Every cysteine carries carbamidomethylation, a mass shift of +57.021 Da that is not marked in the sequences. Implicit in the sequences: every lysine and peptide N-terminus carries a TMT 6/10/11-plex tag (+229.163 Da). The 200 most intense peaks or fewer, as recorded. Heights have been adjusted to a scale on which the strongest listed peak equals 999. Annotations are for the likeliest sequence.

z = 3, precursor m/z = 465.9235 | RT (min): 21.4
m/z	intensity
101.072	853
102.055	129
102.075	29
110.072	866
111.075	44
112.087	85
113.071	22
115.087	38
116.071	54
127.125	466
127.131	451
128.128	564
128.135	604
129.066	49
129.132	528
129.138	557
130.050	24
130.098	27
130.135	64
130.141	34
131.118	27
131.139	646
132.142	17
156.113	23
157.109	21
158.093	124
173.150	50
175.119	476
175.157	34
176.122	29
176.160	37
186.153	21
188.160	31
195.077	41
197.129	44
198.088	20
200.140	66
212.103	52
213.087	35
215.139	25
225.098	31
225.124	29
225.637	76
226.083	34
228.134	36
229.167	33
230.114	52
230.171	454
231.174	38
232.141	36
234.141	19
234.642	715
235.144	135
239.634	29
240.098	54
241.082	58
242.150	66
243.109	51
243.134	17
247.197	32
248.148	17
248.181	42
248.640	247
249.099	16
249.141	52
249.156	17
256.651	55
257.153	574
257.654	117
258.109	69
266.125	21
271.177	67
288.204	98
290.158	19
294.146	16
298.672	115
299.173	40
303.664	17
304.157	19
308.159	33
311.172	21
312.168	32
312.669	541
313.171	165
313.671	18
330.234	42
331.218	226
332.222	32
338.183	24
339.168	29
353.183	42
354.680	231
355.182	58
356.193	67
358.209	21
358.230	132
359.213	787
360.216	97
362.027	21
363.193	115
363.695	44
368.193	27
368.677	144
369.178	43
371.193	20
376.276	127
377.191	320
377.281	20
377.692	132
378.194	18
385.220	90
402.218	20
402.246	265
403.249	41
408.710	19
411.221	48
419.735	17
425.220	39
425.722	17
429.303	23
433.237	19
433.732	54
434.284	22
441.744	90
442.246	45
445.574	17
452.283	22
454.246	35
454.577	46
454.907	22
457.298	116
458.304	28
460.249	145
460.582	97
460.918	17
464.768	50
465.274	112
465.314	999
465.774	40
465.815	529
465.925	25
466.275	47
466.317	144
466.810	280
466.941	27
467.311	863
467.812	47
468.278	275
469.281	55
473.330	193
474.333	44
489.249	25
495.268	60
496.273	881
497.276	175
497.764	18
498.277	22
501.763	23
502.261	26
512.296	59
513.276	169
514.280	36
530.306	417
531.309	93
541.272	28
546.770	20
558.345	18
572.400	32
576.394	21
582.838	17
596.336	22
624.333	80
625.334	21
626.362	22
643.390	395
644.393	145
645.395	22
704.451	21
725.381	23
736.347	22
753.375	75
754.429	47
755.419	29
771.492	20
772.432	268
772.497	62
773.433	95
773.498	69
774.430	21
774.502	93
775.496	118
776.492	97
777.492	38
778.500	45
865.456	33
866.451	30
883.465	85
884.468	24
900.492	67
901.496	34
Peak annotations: 175.119: y1 +R | 288.204: y2 +L | 402.246: y3 +N | 530.306: y4 +Q | 643.390: y5 +L | 772.432: y6 +E | 900.492: y7 +Q | 359.213: b1 +E | 496.273: b2 +H | 248.640: b2^2 | 624.333: b3 +Q | 312.669: b3^2 | 753.375: b4 +E | 377.191: b4^2 | 433.732: b5^2 +L | 497.764: b6^2 +Q | 157.109: y1-18 | 158.093: y1-17 | 271.177: y2-17 | 385.220: y3-17 | 512.296: y4-18 | 513.276: y4-17 | 626.362: y5-17 | 754.429: y6-18 | 883.465: y7-17 | 441.744: y7-18^2 | 239.634: b2-18^2 | 303.664: b3-18^2 | 304.157: b3-17^2 | 736.347: b4-17 | 368.677: b4-17^2 | 425.220: b5-17^2 | 489.249: b6-17^2 | 331.218: a1 | 468.278: a2 | 596.336: a3 | 725.381: a4 | 460.249: prec-17^3 | 465.925: prec^3 | 200.140: internal-NL-28 | 215.139: internal-EL-28 | 225.124: internal-EL-18 | 228.134: internal-NL | 230.114: internal-QE-28 | 240.098: internal-QE-18 | 242.150: internal-LQ | 243.109: internal-QN | 243.134: internal-EL | 258.109: internal-QE | 266.125: internal-HQ | 353.183: internal-QEL-18 | 356.193: internal-LQN | 371.193: internal-QEL | 469.281: internal-LQNL | 101.072: imm. Q | 102.055: imm. E | 110.072: imm. H | 112.087: imm. R-17 | 230.171: tag ion | 127.125: reporter ion | 127.131: reporter ion | 128.128: reporter ion | 128.135: reporter ion | 129.132: reporter ion | 129.138: reporter ion | 130.135: reporter ion | 130.141: reporter ion | 131.139: reporter ion | 102.075: imm. Q+i | 111.075: imm. H+i | 132.142: reporter ion+i | 176.122: y1+i | 231.174: tag ion+i | 249.141: b2^2+i | 313.171: b3^2+i | 313.671: b3^2+2i | 332.222: a1+i | 360.216: b1+i | 369.178: b4-17^2+i | 377.692: b4^2+i | 378.194: b4^2+2i | 403.249: y3+i | 425.722: b5-17^2+i | 442.246: y7-18^2+i | 460.582: prec-17^3+i | 460.918: prec-17^3+2i | 497.276: b2+i | 498.277: b2+2i | 514.280: y4-17+i | 531.309: y4+i | 625.334: b3+i | 644.393: y5+i | 645.395: y5+2i | 773.433: y6+i | 774.430: y6+2i | 884.468: y7-17+i | 901.496: y7+i
Peptide matches:
* EHQELQNLR, probability 0.99
Mods: only the fixed ones
Calculated monoisotopic mass: 1394.7469 Da
Precursor mass error: +1.3 ppm
Share of listed intensity explained: 64%
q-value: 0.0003
Source protein: Endoplasmic reticulum transmembrane protein (bcap29, I3JBN9)
Residues: 222-230
Measured neutral mass: 1394.749 Da
Order not fixed by the main ion series: none

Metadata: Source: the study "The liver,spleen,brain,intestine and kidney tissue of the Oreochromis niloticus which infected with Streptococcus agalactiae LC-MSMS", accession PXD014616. Sampled organism(s): Oreochromis niloticus niloticus. Nile tilapia were infected with a virulent Streptococcus agalactiae strain (HN016) or its attenuated passage-derived strain (YM001), alongside uninfected controls, to study how the pathogen causes acute meningitis. Host tissues were analysed by TMT-labelled quantitative proteomics with high-pH peptide fractionation. Conditions of this sample: fraction: 5. Protein cleavage by trypsin. Recorded with HCD fragmentation (instrument: Q Exactive).